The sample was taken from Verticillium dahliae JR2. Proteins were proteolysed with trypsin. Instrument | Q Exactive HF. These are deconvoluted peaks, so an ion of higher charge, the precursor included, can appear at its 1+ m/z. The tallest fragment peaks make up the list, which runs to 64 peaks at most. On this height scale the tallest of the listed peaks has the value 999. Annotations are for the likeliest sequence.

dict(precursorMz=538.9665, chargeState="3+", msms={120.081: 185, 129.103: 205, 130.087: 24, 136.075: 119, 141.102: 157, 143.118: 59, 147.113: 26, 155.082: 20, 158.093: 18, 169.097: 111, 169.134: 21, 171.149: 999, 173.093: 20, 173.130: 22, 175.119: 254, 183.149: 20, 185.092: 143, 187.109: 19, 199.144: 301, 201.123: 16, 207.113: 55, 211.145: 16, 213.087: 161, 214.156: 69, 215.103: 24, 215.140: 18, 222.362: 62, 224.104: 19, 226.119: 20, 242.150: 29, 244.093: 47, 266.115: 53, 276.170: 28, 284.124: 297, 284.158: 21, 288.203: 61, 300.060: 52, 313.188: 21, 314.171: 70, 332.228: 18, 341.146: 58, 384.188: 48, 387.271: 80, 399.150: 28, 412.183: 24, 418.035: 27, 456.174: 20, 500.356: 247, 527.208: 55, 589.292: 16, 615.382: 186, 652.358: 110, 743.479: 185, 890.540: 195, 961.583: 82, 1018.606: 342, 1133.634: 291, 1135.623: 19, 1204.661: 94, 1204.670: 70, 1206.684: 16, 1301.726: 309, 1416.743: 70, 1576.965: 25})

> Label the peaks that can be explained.
- 120.08: immonium F
- 141.10: int PA-CO
- 158.09: y1-NH3
- 169.10: int PA
- 171.15: a2
- 175.12: y1
- 185.09: int DP-CO
- 187.11: int VD-CO
- 199.14: b2
- 213.09: int DP
- 215.10: int VD
- 244.09: int ADG
- 276.17: int FK
- 284.12: int DPA
- 288.20: y2
- 314.17: b3
- 341.15: int PADG
- 387.27: y3
- 399.15: int DPAD
- 412.18: int PADGA
- 500.36: y4
- 615.38: y5
- 743.48: y6
- 890.54: y7
- 961.58: y8
- 1018.61: y9
- 1133.63: y10
- 1204.67: y11
- 1301.73: y12
- 1416.74: y13

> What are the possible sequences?
VVDPADGAFKDIVIR
ID confidence: very high, 99%

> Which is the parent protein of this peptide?
3-hydroxyanthranilate 3,4-dioxygenase (BNA1, A0A2J8FR00), residues 67 to 81.

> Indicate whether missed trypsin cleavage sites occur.
Yes, 1; the enzyme did not cut after K10.

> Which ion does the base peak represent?
m/z 171.149 is a2: the first 2 residues (VV), charge 1+, minus CO.